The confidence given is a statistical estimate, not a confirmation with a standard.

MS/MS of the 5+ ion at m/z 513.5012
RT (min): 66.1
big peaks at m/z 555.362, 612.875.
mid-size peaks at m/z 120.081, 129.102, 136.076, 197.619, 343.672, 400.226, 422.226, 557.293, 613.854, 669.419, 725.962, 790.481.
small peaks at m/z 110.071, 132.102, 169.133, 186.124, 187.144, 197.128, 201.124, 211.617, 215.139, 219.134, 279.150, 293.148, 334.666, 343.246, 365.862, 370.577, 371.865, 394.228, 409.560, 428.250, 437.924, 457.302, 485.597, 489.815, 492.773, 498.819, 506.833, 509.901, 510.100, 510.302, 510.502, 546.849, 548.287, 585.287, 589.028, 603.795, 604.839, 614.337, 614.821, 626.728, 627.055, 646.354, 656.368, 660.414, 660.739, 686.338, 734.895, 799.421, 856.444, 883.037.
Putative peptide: ARGHYTIGKEIIDPVLDRIRKL
Reliability: confident, 99%
Precursor mass error: -2.4 ppm; Matched intensity: 75%; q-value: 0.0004; Measured neutral mass: 2562.470 Da
Peak assignments:
H immonium	110.071
y(1)+	132.102
Y immonium	136.076
int(PV-CO)	169.133
int(GK)	186.124
int(TI-CO)	187.144
int(PV)	197.128
b(4)++	211.617
int(TI)	215.139
b(5)++	293.148
b(6)-H2O++	334.666
y(5)++	343.246
b(6)++	343.672
y(9)+++	370.577
b(10)+++	371.865
a(4)+	394.228
b(11)+++	409.560
b(4)+	422.226
int(IGKE)	428.250
y(7)++	457.302
b(13)+++	485.597
b(9)++	492.773
y(8)++	506.833
precursor-H2O^5	509.901
precursor-NH3^5	510.100
precursor-NH3^5 iso1	510.302
precursor-NH3^5 iso2	510.502
y(9)-NH3++	546.849
b(10)-H2O++	548.287
y(9)++	555.362
b(10)++	557.293
b(5)+	585.287
y(15)+++	589.028
y(10)++	612.875
y(16)+++	626.728
y(11)++	669.419
b(6)+	686.338
y(12)++	725.962
y(13)++	790.481
b(7)+	799.421
b(8)+	856.444
y(15)++	883.037

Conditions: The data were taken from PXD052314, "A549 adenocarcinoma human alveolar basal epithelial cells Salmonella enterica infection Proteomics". The study's record names Escherichia coli and Homo sapiens. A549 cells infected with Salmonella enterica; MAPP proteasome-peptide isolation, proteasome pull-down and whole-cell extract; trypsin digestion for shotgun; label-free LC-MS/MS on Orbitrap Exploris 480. Conditions of this sample: strain: A549; material: cells. These peptides were analyzed without prior protease digestion. How were the spectra acquired? On Orbitrap Exploris 480, using HCD.